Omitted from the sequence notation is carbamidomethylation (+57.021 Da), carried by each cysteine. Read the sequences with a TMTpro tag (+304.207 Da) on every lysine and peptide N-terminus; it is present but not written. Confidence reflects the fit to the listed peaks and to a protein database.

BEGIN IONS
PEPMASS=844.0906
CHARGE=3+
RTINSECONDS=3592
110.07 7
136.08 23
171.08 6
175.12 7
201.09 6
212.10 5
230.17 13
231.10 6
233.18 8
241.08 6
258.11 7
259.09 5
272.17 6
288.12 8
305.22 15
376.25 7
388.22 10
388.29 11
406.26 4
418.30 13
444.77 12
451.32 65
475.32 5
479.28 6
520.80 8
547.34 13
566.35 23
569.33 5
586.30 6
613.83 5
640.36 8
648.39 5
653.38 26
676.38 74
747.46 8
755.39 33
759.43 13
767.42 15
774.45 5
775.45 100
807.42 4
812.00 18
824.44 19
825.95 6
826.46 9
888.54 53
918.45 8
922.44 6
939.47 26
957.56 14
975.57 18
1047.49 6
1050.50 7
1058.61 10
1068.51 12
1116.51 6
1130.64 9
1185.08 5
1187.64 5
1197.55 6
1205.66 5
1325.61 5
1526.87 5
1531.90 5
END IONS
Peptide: LEEVLSTEGAEEN(+0.98)GNSDK (near certain)
Modified residues: deamidation on N13; Monoisotopic mass: 2529.2579 Da; Share of listed intensity explained: 67%; Bond coverage: 15 of 17; Source protein: Protein phosphatase 1G (PPM1G, O15355); Position in protein: 522-539; Organism: Homo sapiens; Neutral mass: 2529.250 Da; Residues the ladder does not order: T7-E8, G9-A10
Ion assignments: 451.32 is y1 | 566.35 is y2 | 653.38 is y3 | 767.42 is y4 | 824.44 is y5 | 939.47 is y6 | 1068.51 is y7 | 1197.55 is y8 | 1325.61 is y10 | 418.30 is b1 | 547.34 is b2 | 676.38 is b3 | 775.45 is b4 | 888.54 is b5 | 975.57 is b6 | 1205.66 is b8 | 807.42 is y5-NH3 | 922.44 is y6-NH3 | 1050.50 is y7-H2O | 957.56 is b6-H2O | 1058.61 is b7-H2O | 1187.64 is b8-H2O | 648.39 is a3 | 747.46 is a4 | 201.09 is int AE | 231.10 is int TE | 241.08 is int EE-H2O | 258.11 is int EGA | 259.09 is int EE | 288.12 is int TEG | 305.22 is cleaved tag

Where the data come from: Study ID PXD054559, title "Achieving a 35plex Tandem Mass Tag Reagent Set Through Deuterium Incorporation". The specimen is from Homo sapiens. Sample details: material: cells. Protease: trypsin. The spectra were recorded with HCD fragmentation.